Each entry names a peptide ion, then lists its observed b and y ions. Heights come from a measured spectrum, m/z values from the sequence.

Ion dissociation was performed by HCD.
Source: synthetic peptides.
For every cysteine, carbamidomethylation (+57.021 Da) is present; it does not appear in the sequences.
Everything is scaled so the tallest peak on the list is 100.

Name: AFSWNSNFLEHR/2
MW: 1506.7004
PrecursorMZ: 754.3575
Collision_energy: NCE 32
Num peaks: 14
175.119 25 y1+
219.113 40 b2+
306.145 19 b3+
312.178 51 y2+
441.220 26 y3+
554.305 19 y4+
601.789 14 y9++
645.305 23 y10++
701.373 16 y5+
815.416 27 y6+
902.448 62 y7+
1016.491 100 y8+
1202.570 34 y9+
1289.602 52 y10+

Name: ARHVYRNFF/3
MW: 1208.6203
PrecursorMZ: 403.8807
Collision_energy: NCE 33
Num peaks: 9
166.086 100 y1+
183.106 7 b3++
228.146 25 b2+
365.204 39 b3+
392.222 15 b6++
449.244 46 b7++
464.273 12 b4+
583.299 9 y4+
746.362 29 y5+

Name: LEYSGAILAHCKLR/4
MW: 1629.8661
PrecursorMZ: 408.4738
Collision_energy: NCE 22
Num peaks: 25
175.119 1 y1+
243.134 9 b2+
288.203 1 y2+
288.668 1 y4++
299.841 9 y7+++
337.536 11 y8+++
357.197 16 y5++
361.215 2 y9+++
380.222 1 y10+++
392.716 40 y6++
406.197 1 b3+
409.233 5 y11+++
416.298 1 y3+
449.258 100 y7++
463.587 10 y12+++
493.229 1 b4+
505.800 38 y8++
541.319 6 y9++
550.251 8 b5+
569.829 18 y10++
613.345 18 y11++
621.288 21 b6+
713.388 2 y5+
734.372 4 b7+
784.425 2 y6+

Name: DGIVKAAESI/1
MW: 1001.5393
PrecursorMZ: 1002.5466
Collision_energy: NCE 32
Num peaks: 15
132.102 1 y1+
173.056 2 b2+
219.134 4 y2+
286.140 100 b3+
348.177 2 y3+
385.208 33 b4+
490.251 1 y5+
513.303 7 b5+
584.340 52 b6+
618.346 32 y6+
655.377 28 b7+
717.414 9 y7+
784.420 16 b8+
871.452 4 b9+
887.520 4 y9+

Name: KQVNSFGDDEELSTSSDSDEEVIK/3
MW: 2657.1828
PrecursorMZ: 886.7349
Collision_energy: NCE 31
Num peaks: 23
147.113 54 y1+
257.161 12 b2+
260.197 39 y2+
356.229 24 b3+
359.265 24 y3+
470.272 11 b4+
488.308 18 y4+
557.304 17 b5+
617.350 38 y5+
704.373 34 b6+
732.377 10 y6+
819.409 54 y7+
876.421 46 b8+
934.436 75 y8+
991.448 50 b9+
1021.468 76 y9+
1108.500 96 y10+
1120.491 48 b10+
1209.548 70 y11+
1249.533 100 b11+
1296.580 55 y12+
1362.617 28 b12+
1409.664 14 y13+